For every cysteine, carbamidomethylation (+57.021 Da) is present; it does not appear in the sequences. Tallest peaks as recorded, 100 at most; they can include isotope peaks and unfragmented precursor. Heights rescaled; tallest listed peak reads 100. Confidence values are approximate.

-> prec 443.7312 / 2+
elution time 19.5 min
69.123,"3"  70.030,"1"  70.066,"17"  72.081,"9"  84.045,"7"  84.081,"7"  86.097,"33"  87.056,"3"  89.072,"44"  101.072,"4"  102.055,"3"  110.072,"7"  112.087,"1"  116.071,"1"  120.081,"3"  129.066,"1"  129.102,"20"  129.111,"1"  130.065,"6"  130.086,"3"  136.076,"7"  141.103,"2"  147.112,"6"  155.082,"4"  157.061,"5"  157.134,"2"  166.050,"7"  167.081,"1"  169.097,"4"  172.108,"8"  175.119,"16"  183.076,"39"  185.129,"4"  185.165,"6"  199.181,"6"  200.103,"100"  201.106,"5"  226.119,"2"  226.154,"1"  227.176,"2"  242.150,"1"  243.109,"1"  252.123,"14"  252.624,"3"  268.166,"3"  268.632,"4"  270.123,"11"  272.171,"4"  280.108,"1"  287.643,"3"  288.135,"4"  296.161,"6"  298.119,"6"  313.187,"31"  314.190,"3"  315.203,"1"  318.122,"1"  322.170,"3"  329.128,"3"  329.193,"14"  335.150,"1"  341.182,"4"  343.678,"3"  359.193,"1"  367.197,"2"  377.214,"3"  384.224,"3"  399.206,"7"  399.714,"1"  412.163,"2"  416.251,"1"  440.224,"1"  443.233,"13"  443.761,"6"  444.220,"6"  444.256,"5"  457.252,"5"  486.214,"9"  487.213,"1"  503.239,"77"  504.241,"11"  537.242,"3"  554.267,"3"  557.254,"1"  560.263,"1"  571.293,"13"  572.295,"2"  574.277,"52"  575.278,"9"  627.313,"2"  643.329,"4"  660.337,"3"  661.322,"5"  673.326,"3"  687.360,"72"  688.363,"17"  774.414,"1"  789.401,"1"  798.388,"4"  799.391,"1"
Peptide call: AQLAPACR
Probability: 98%
Bonds covered: 5 of 7 | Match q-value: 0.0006 | Neutral mass: 885.448 Da
Fragment assignments: 175.119 is y1+, 335.150 is y2+, 503.239 is y4+, 252.123 is y4++, 574.277 is y5+, 287.643 is y5++, 687.360 is y6+, 200.103 is b2+, 313.187 is b3+, 384.224 is b4+, 318.122 is y2-NH3+, 486.214 is y4-NH3+, 557.254 is y5-NH3+, 798.388 is y7-NH3+, 183.076 is b2-NH3+, 296.161 is b3-NH3+, 367.197 is b4-NH3+, 172.108 is a2+, 141.103 is internal AP-CO, 157.134 is internal LA-CO, 169.097 is internal AP, 185.129 is internal LA, 242.150 is internal QL, 329.128 is internal PAC, 70.066 is imm. P, 84.045 is imm. Q-NH3, 86.097 is imm. L/I, 101.072 is imm. Q, 112.087 is imm. R-NH3, 201.106 is b2+ isotope, 252.624 is y4++ isotope, 314.190 is b3+ isotope, 487.213 is y4-NH3+ isotope, 504.241 is y4+ isotope, 575.278 is y5+ isotope, 688.363 is y6+ isotope, 799.391 is y7-NH3+ isotope

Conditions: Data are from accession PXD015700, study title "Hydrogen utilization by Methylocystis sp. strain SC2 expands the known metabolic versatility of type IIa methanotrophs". Derived from Methylocystis hydrogenophila. Experimental condition: strain: SC2; material: cells. Proteins were digested with trypsin. The instrument in this experiment was Q Exactive.